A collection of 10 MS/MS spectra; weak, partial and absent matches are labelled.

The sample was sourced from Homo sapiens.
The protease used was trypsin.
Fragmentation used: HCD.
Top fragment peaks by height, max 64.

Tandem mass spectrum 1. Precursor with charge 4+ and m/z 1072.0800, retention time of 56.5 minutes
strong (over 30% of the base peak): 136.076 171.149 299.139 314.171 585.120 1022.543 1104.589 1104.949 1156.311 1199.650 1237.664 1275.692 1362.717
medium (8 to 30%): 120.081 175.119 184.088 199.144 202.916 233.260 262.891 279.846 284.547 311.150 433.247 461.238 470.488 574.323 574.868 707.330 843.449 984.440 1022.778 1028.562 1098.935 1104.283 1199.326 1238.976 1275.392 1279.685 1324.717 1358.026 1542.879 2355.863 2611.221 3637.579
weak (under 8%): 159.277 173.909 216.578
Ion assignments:
mz,ion
120.081,F immonium
171.149,a2
175.119,y1
199.144,b2
314.171,b3
433.247,a4
461.238,b4
574.323,b5
707.330,y6
843.449,y14^2
1022.543,b19^2
1028.562,y27^3
1104.283,y29^3
1156.311,y31^3
1199.326,y32^3
1237.664,y33^3
1362.717,y36^3
Candidate: VVDFIDEGVNIGLEVKSKTAKLQDFKSFLLKDSETSQR at M+1
Est. probability: 85%
Competing matches: another sequence or form, 15%
PTMs: none
Calculated mass: 4283.2689 Da
Cleavages seen: 12 of 37
Neutral mass: 4284.291 Da (M+1 peak)

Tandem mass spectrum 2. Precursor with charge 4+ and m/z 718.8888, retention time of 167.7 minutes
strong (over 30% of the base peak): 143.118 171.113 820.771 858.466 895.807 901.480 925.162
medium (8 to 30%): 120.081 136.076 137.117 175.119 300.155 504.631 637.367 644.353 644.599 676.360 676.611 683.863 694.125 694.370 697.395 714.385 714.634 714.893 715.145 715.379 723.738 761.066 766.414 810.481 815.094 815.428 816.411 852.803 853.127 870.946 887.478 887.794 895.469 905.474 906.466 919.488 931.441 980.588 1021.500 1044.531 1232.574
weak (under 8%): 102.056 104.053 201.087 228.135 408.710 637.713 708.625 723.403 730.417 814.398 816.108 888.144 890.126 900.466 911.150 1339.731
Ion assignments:
mz,ion
102.056,E immonium
136.076,Y immonium
143.118,a2
171.113,b2
175.119,y1
201.087,internal-AE
228.135,internal-QV
300.155,b3
504.631,y12^3
637.367,y15^3
676.360,y21^4
676.611,y21^4 13C
694.125,y22^4
694.370,y22^4 13C
714.385,precursor-H2O^4
714.634,precursor-NH3^4
723.403,y17^3
723.738,y17^3 13C
730.417,y6
766.414,y18^3
820.771,y19^3
858.466,y20^3
901.480,y21^3
925.162,y22^3
Candidate: VAELYEEELRELRRQVEVLTNQR
Est. probability: 90%
PTMs: none
Calculated mass: 2871.5203 Da
Cleavages seen: 10 of 22
Neutral mass: 2871.526 Da

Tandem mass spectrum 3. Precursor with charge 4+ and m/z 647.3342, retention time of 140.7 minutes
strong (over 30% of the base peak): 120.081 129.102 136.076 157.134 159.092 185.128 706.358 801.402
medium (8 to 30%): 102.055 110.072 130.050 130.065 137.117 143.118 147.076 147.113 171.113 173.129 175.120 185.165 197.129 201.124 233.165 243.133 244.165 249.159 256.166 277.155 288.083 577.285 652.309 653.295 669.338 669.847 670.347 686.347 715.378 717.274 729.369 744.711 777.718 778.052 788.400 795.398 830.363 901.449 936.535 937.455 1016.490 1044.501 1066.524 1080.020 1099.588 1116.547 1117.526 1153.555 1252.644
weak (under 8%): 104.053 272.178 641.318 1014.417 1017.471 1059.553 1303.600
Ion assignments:
mz,ion
102.055,E immonium
129.102,y1-H2O
136.076,Y immonium
143.118,internal-AV-CO
147.113,y1
157.134,a2
159.092,W immonium
171.113,internal-AV
185.128,b2
244.165,y2
249.159,internal-LY-CO
256.166,b3
277.155,internal-LY
652.309,y10^2
706.358,y17^3
715.378,y6
744.711,y18^3
777.718,y19^3
778.052,y19^3 13C
801.402,y20^3
901.449,y7
1016.490,y8
1116.547,y18^2
1117.526,y9
1303.600,y10
Candidate: AIAVDPIRGNLYWTDWN[Deamidated]REAPK
Est. probability: 99%
PTMs: deamidation on N17
Calculated mass: 2585.3027 Da
Cleavages seen: 11 of 21
Neutral mass: 2585.308 Da

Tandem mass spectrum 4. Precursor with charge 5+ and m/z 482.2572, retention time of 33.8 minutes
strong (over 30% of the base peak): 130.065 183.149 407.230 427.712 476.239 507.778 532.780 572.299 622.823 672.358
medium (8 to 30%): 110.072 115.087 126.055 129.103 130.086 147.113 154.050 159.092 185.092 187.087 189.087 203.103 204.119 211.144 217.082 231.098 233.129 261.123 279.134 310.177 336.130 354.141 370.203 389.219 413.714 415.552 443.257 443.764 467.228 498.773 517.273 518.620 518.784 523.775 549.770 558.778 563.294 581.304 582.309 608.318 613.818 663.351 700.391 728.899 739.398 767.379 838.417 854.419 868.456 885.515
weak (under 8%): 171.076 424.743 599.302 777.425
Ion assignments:
mz,ion
110.072,H immonium
129.103,y1-H2O
130.086,y1-NH3
147.113,y1
159.092,W immonium
183.149,internal-PL-CO
185.092,internal-SP
189.087,a2
203.103,internal-TE-CO
204.119,y3^2
211.144,internal-PL
217.082,b2
231.098,internal-TE
233.129,internal-PY-CO
261.123,internal-PY
310.177,y2
336.130,b3-H2O
354.141,b3
389.219,y3-H2O
407.230,y3
415.552,y10^3
427.712,b7^2
443.257,y7^2
476.239,b8^2
498.773,y8-H2O^2
507.778,y8^2
518.620,y13^3
523.775,b9-H2O^2
532.780,b9^2
563.294,b5-H2O
572.299,y9^2
581.304,b5
582.309,b10^2
613.818,y10-H2O^2
622.823,y10^2
663.351,y11-H2O^2
672.358,y11^2
700.391,y5
728.899,y12^2
767.379,b6
777.425,y13^2
854.419,b7
885.515,y7
Candidate: SEHKVWSPLVTEEGKRHPYK
Est. probability: 99%
PTMs: none
Calculated mass: 2406.2444 Da
Cleavages seen: 15 of 19
Neutral mass: 2406.250 Da

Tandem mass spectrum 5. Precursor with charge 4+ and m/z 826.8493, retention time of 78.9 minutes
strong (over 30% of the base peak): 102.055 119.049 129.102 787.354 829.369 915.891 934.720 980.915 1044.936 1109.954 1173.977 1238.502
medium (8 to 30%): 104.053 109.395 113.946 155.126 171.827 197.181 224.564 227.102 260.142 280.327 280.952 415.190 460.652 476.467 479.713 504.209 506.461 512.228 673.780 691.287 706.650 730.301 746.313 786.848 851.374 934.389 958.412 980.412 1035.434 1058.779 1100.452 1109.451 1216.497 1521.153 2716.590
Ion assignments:
mz,ion
102.055,E immonium
104.053,M immonium
129.102,y1-H2O
227.102,internal-EP
260.142,b2
415.190,b7^2
479.713,b8^2
504.209,b4
730.301,b6
786.848,y12^2
829.369,b7
851.374,y13^2
915.891,y14^2
934.389,y22^3
934.720,y22^3 13C
958.412,b8
980.412,y15^2
1044.936,y16^2
1100.452,y17-H2O^2
1109.451,y17^2
1109.954,y17^2 13C
1173.977,y18^2
1216.497,b10
1238.502,y19^2
Candidate: MKDEPEVEEEEEEEEEEEKEKEEHEK
Est. probability: 90%
PTMs: none
Calculated mass: 3303.3620 Da
Cleavages seen: 11 of 25
Neutral mass: 3303.368 Da

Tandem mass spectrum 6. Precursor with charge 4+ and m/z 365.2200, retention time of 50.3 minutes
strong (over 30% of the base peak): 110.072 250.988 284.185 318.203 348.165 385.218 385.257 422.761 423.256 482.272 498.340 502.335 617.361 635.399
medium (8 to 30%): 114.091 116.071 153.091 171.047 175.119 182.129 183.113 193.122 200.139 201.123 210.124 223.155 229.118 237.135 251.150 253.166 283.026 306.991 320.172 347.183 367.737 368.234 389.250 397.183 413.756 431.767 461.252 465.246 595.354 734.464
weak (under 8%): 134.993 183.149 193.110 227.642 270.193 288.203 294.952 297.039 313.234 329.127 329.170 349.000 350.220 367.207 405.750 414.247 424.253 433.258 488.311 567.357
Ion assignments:
mz,ion
110.072,H immonium
175.119,y1
193.110,b3^2
201.123,internal-Q[Deamidated]V-CO
223.155,internal-HL-CO
229.118,internal-Q[Deamidated]V
237.135,internal-VH
251.150,internal-HL
253.166,b2-NH3
270.193,b2
288.203,y2
318.203,y5^2
350.220,internal-VHL
367.207,b3-H2O
367.737,y6^2
368.234,y3-NH3
385.218,b3
385.257,y3
465.246,b4-NH3
482.272,b4
498.340,y4
567.357,a5
595.354,b5
635.399,y5
734.464,y6
Candidate: LRDPLQ[Deamidated]VHLPLR
Est. probability: 80%
Competing matches: LRDPLQVHLPLR at M+1, 20%
A deamidated peptide is hard to tell from a heavier isotope of the unmodified one.
Neutral mass: 1456.851 Da

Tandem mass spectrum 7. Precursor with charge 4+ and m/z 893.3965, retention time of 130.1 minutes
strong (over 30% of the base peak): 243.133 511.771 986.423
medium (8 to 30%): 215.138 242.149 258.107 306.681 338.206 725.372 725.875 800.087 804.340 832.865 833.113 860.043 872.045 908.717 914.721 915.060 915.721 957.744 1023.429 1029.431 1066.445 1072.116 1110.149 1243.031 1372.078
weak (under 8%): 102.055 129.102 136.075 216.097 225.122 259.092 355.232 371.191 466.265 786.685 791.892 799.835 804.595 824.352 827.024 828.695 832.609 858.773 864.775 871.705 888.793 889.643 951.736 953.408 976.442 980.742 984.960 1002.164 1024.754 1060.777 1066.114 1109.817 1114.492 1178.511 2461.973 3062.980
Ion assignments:
mz,ion
102.055,a1
215.138,a2
216.097,internal-SQ
225.122,b2-H2O
242.149,internal-LQ
243.133,b2
258.107,internal-QE
259.092,internal-EE
306.681,y5^2
338.206,b3-H2O
355.232,internal-LLQ
371.191,internal-LQE
466.265,b4-H2O
511.771,y9^2
725.372,y13^2
725.875,y13^2 13C
804.340,y27^4
804.595,y27^4 13C
828.695,y21^3
832.609,y28^4
832.865,y28^4 13C
833.113,y28^4 13C2
871.705,y22^3
872.045,y22^3 13C
914.721,y23^3
915.060,y23^3 13C
986.423,y25^3
1029.431,y26^3
1072.116,y27^3
1109.817,y28^3
1110.149,y28^3 13C
Candidate: ELLQESQEEEEEEEEEMPSKDPSPEPPSRR at M+1
Est. probability: 90%
PTMs: none
Calculated mass: 3568.5635 Da
Cleavages seen: 10 of 29
Neutral mass: 3569.557 Da (M+1 peak)

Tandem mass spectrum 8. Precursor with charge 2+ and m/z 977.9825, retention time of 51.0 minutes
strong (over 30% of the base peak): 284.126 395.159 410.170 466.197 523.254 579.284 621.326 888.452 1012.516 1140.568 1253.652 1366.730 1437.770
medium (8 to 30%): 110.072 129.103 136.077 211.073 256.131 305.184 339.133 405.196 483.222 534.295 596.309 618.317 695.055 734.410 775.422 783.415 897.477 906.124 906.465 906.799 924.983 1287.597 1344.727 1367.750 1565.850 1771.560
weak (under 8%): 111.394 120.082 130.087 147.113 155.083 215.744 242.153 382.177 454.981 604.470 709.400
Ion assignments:
mz,ion
129.103,y1-H2O
130.087,y1-NH3
136.077,Y immonium
147.113,y1
305.184,y3
534.295,y5
618.317,y11-H2O^2
621.326,y6
734.410,y7
783.415,y14^2
897.477,y8
1012.516,y9
1140.568,y10
1253.652,y11
1366.730,y12
1437.770,y13
1565.850,y14
Candidate: [Acetyl]-M[Oxidation]EAQALLQDYISTQSAK
Est. probability: 99%
PTMs: acetylation on the N-terminus and oxidation on M1
Calculated mass: 1953.9354 Da
Cleavages seen: 12 of 16
Neutral mass: 1953.950 Da

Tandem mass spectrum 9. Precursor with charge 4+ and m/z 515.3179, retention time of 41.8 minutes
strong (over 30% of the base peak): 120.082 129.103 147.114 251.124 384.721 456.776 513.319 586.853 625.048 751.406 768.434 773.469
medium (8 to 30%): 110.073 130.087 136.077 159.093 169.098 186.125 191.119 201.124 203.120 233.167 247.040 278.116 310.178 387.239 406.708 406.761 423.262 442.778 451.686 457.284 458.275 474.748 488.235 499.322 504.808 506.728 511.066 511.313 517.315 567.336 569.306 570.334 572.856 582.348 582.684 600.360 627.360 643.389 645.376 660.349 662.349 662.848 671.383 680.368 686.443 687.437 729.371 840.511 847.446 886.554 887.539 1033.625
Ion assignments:
mz,ion
120.082,F immonium
129.103,y1-H2O
130.087,y1-NH3
147.114,y1
169.098,b2-NH3
186.125,b2
201.124,internal-LS
387.239,y7^2
456.776,b8^2
458.275,b12^3
504.808,b9-NH3^2
513.319,b9^2
517.315,y9^2
567.336,b15^3
582.348,y15^3
582.684,y15^3 13C
586.853,b10^2
600.360,b16^3
625.048,y16^3
643.389,b11^2
686.443,y6
773.469,y7
886.554,y8
1033.625,y9
Candidate: GKKNRTNLIFLSGNRVLK
Est. probability: 99%
PTMs: none
Calculated mass: 2057.2222 Da
Cleavages seen: 10 of 17
Neutral mass: 2057.242 Da

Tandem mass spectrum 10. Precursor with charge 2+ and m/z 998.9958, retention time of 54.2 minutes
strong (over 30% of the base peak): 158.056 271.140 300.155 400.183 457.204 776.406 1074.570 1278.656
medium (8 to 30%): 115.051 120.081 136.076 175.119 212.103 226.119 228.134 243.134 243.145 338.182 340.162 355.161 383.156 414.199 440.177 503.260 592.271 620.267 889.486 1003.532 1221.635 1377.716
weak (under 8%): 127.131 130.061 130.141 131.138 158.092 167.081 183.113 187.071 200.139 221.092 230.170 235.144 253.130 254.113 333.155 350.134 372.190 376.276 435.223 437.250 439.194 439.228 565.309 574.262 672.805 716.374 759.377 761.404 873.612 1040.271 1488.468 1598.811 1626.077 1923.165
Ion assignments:
mz,ion
120.081,F immonium
130.061,a1
136.076,Y immonium
158.056,b1
158.092,y1-NH3
175.119,y1
187.071,internal-EG
200.139,internal-NL-CO
212.103,internal-PN
221.092,internal-GY
228.134,internal-NL
243.134,internal-LE
243.145,a2
253.130,b2-H2O
254.113,b2-NH3
271.140,b2
300.155,internal-LEG
333.155,internal-FAN
338.182,y2
340.162,internal-PNQ
350.134,internal-EGY
372.190,a3
383.156,b3-NH3
400.183,b3
437.250,y3
439.194,b4-H2O
439.228,internal-NLPN
440.177,b4-NH3
457.204,b4
565.309,y4
592.271,a5
620.267,b5
759.377,y6-NH3
776.406,y6
889.486,y7
1003.532,y8
1074.570,y9
1221.635,y10
1278.656,y11
1377.716,y12
Candidate: [Carbamyl]-NLEGYVGFANLPNQVYR
Est. probability: 99%
PTMs: carbamylation on the N-terminus
Calculated mass: 1995.9803 Da
Cleavages seen: 15 of 16
Neutral mass: 1995.977 Da